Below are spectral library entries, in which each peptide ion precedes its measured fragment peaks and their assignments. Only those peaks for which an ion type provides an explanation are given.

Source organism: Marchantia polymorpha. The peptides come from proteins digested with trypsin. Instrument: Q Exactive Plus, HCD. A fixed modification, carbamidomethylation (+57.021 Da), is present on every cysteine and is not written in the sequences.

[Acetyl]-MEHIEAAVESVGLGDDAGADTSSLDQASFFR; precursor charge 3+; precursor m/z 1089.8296
110.071: 49 [immonium H],
120.080: 80 [immonium F],
143.117: 63 [int. AV-CO],
171.112: 66 [int. AV],
175.118: 319 [y1],
199.070: 87 [int. ES-H2O],
201.122: 48 [int. SL],
217.080: 77 [int. ES],
244.091: 93 [int. DQ],
244.128: 67 [int. SVG],
315.128: 91 [int. DQA],
322.185: 315 [y2],
327.201: 106 [int. VGLG],
343.158: 77 [int. GLGD],
373.171: 55 [int. ESVG],
412.682: 53 [b7^2],
440.157: 316 [b3],
462.215: 129 [b8^2],
469.254: 349 [y3],
526.733: 123 [b9^2],
553.239: 299 [b4],
556.285: 557 [y4],
561.245: 128 [b10-H2O^2],
570.250: 162 [b10^2],
610.786: 236 [b11-H2O^2],
627.323: 288 [y5],
648.299: 203 [b12^2],
682.281: 348 [b5],
753.319: 527 [b6],
755.382: 405 [y6],
824.355: 1000 [b7],
870.404: 593 [y7],
895.430: 53 [a8],
921.386: 52 [y18-H2O^2],
923.422: 824 [b8],
983.486: 264 [y8],
1015.449: 138 [y20^2],
1052.466: 676 [b9],
1070.519: 538 [y9],
1121.481: 455 [b10-H2O],
1139.505: 344 [b10],
1157.551: 576 [y10],
1220.552: 632 [b11-H2O],
1258.598: 410 [y11],
1295.581: 406 [b12],
1355.618: 139 [y12-H2O],
1356.601: 79 [b27^2],
1373.625: 701 [y12],
1408.654: 158 [b13],
1444.658: 257 [y13],
1483.657: 103 [y14-H2O],
1501.680: 498 [y14],
1695.729: 92 [b16],
1859.791: 187 [y18]
Reliability: 99%

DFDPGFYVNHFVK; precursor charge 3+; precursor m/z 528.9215
110.071: 39 [immonium H],
120.081: 401 [immonium F],
127.086: 29 [int. PG-CO],
129.102: 80 [y1-H2O],
130.086: 71 [y1-NH3],
136.075: 78 [immonium Y],
147.112: 125 [y1],
155.081: 148 [int. PG],
177.102: 60 [int. GF-CO],
185.092: 72 [int. DP-CO],
205.096: 17 [int. GF],
213.086: 66 [int. DP],
235.107: 1000 [a2],
245.092: 44 [b2-H2O],
246.180: 59 [y2],
263.102: 205 [b2],
270.107: 100 [int. DPG],
285.134: 14 [int. HF],
302.148: 79 [int. PGF],
360.117: 13 [b3-H2O],
378.129: 51 [b3],
393.249: 48 [y3],
399.174: 28 [int. NHF],
417.175: 32 [int. FDPG],
453.744: 24 [y7^2],
465.211: 33 [int. PGFY],
498.244: 30 [int. VNHF],
514.243: 14 [int. YVNH],
527.280: 39 [y8^2],
555.789: 50 [y9^2],
564.279: 13 [int. PGFYV],
604.315: 222 [y10^2],
627.321: 18 [y5-NH3],
644.351: 70 [y5],
743.418: 95 [y6],
906.482: 137 [y7],
1053.550: 49 [y8],
1110.568: 97 [y9]
Reliability: 99%

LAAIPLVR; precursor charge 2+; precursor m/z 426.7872
112.087: 12 [immonium R-NH3],
115.086: 11 [int. AA-CO],
143.081: 11 [int. AA],
157.133: 527 [a2],
158.093: 19 [y1-NH3],
175.119: 238 [y1],
183.148: 19 [int. IP-CO],
185.128: 585 [b2],
211.143: 91 [int. IP],
228.172: 10 [a3],
242.666: 129 [y4^2],
256.165: 486 [b3],
257.162: 51 [y2-NH3],
274.187: 27 [y2],
299.207: 15 [y5^2],
310.213: 22 [int. PLV],
387.271: 21 [y3],
467.299: 95 [y4-NH3],
484.324: 1000 [y4],
597.408: 162 [y5],
668.445: 664 [y6],
739.482: 302 [y7]
Reliability: 99%

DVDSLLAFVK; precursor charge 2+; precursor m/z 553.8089
120.081: 69 [immonium F],
129.102: 36 [y1-H2O],
130.086: 35 [y1-NH3],
147.112: 72 [y1],
173.127: 12 [int. SL-CO],
185.127: 17 [int. LA],
187.107: 1000 [a2],
201.122: 27 [int. SL],
203.066: 25 [int. DS],
215.102: 203 [b2],
219.113: 17 [int. AF],
246.181: 47 [y2],
298.138: 39 [int. DSL-H2O],
298.213: 12 [int. LLA],
314.207: 19 [int. SLL],
316.148: 30 [int. DSL],
330.127: 59 [b3],
332.194: 32 [int. LAF],
385.244: 18 [int. SLLA],
393.248: 87 [y3],
399.150: 32 [b4-H2O],
417.159: 11 [b4],
429.231: 29 [int. DSLL],
431.264: 10 [int. LAFV],
464.285: 93 [y4],
512.233: 12 [b5-H2O],
577.369: 98 [y5],
690.450: 52 [y6],
777.485: 109 [y7],
874.495: 30 [y8-H2O],
892.510: 392 [y8]
Reliability: 99%

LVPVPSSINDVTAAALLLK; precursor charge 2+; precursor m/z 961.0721
129.102: 26 [y1-H2O],
147.113: 47 [y1],
157.097: 22 [int. PS-CO],
169.133: 309 [int. VP-CO],
185.092: 35 [int. PS],
185.164: 117 [a2],
197.128: 286 [int. VP],
201.123: 15 [int. SI],
213.159: 124 [b2],
254.113: 27 [int. PSS-H2O],
260.196: 46 [y2],
272.123: 38 [int. PSS],
310.211: 142 [b3],
373.280: 26 [y3],
381.212: 18 [int. PVPS],
381.284: 25 [a4],
385.204: 32 [int. PSSI],
409.279: 36 [b4],
486.363: 18 [y4],
557.399: 25 [y5],
614.273: 31 [int. PSSIND],
628.433: 25 [y6],
699.472: 25 [y7],
747.928: 36 [y15-H2O^2],
748.427: 41 [y15-NH3^2],
756.933: 1000 [y15^2],
800.522: 81 [y8],
806.469: 34 [y16^2],
854.993: 170 [y17^2],
899.591: 45 [y9],
1014.614: 37 [y10],
1128.660: 107 [y11],
1241.746: 34 [y12],
1328.776: 46 [y13],
1415.797: 42 [y14],
1512.858: 346 [y15],
1611.915: 14 [y16]
Reliability: 99%

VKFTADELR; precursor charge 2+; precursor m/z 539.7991
101.108: 17 [immonium K],
112.087: 22 [immonium R-NH3],
120.081: 96 [immonium F],
158.092: 25 [y1-NH3],
175.119: 187 [y1],
211.145: 32 [b2-NH3],
228.170: 169 [b2],
271.175: 16 [y2-NH3],
288.202: 148 [y2],
357.230: 24 [b3-H2O],
375.238: 93 [b3],
417.247: 93 [y3],
426.215: 15 [y7^2],
481.260: 36 [y8-H2O^2],
481.751: 38 [y8-NH3^2],
490.263: 201 [y8^2],
530.794: 15 [p-H2O^2],
531.287: 16 [p-NH3^2],
532.273: 51 [y4],
603.309: 104 [y5],
704.356: 335 [y6],
833.411: 41 [y7-H2O],
851.424: 1000 [y7],
979.512: 23 [y8]
Reliability: 99%